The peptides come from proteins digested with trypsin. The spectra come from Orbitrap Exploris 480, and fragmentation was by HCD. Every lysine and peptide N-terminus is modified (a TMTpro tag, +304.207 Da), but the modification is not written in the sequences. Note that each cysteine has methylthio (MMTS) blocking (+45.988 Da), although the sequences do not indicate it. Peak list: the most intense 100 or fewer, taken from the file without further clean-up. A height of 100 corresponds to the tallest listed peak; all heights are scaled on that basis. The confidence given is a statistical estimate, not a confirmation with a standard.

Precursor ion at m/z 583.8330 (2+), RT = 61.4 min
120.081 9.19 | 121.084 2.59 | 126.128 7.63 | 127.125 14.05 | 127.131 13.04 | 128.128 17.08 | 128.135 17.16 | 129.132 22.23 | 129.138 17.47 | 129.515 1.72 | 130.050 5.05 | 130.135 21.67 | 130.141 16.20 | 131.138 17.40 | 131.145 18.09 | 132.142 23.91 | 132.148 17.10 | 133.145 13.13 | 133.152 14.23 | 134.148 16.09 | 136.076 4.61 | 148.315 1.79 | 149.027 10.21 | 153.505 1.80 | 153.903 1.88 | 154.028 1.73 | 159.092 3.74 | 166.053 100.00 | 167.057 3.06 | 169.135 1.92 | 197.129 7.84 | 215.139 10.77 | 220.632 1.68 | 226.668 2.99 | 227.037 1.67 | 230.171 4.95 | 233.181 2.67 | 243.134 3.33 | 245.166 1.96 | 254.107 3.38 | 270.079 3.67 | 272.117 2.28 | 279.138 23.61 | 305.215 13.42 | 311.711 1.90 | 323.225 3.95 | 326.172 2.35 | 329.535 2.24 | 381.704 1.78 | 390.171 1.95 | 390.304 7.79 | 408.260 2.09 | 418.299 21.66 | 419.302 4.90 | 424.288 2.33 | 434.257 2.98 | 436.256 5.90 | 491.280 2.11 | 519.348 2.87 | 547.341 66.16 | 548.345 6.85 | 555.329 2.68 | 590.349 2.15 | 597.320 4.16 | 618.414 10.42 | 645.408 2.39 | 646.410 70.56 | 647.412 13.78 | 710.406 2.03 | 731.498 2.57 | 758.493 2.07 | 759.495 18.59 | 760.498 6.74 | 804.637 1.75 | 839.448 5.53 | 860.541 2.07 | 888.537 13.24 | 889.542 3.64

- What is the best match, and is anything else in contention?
  IEVIEIM[+15.9949]
Est. probability: 99%
Alternative assignments: n/a

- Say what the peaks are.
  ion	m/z
tag reporter	126.128
tag reporter	127.125
tag reporter	127.131
tag reporter	128.128
tag reporter	128.135
tag reporter	129.132
tag reporter	129.138
tag reporter	130.135
tag reporter	130.141
tag reporter	131.138
tag reporter	131.145
tag reporter	132.142
tag reporter	132.148
tag reporter	133.145
tag reporter	133.152
tag reporter	134.148
y1	166.053
y1 iso1	167.057
y2-64	215.139
internal-IE	243.134
y2	279.138
tag ion	305.215
y3-18	390.171
a1	390.304
b1	418.299
b1 iso1	419.302
a2	519.348
b2	547.341
b2 iso1	548.345
a3	618.414
b3	646.410
b3 iso1	647.412
a4	731.498
b4	759.495
b4 iso1	760.498
a5	860.541
b5	888.537
b5 iso1	889.542